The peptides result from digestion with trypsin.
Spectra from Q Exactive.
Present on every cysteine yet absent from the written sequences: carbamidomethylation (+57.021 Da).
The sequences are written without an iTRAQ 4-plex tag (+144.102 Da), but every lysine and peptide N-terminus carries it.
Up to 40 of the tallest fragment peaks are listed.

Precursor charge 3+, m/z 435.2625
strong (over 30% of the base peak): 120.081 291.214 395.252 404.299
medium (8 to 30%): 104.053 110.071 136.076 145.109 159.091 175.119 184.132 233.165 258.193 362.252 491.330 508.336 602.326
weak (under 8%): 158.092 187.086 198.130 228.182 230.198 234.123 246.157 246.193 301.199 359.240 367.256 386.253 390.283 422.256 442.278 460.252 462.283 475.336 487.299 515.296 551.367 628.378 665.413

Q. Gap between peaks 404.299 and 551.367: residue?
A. Delta = 147.068; match: phenylalanine (F) (residue mass 147.068).

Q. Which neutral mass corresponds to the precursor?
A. 1302.766 Da, i.e. (m/z − 1.00728) × 3.

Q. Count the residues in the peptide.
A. It contains 8 residues.

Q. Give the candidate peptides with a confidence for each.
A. IHIMNFLK (0.99)

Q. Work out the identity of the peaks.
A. [(104.053, "imm M"), (110.071, "imm H"), (120.081, "imm F"), (145.109, "intact tag"), (198.130, "b_2 2+"), (230.198, "a_1"), (258.193, "b_1"), (291.214, "y_1"), (367.256, "a_2"), (395.252, "b_2"), (404.299, "y_2"), (508.336, "b_3"), (551.367, "y_3"), (665.413, "y_4")]

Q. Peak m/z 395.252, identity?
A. It is b_2 at m/z 395.252: the first 2 residues (IH), charge 1+.

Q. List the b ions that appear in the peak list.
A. b1, b2 and b3.

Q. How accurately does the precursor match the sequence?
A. Since the calculated m/z is 435.2648, the error works out to -5.3 ppm.

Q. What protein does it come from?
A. Cystatin E2 (Cstdc2, Q9D264), residues 61 to 68.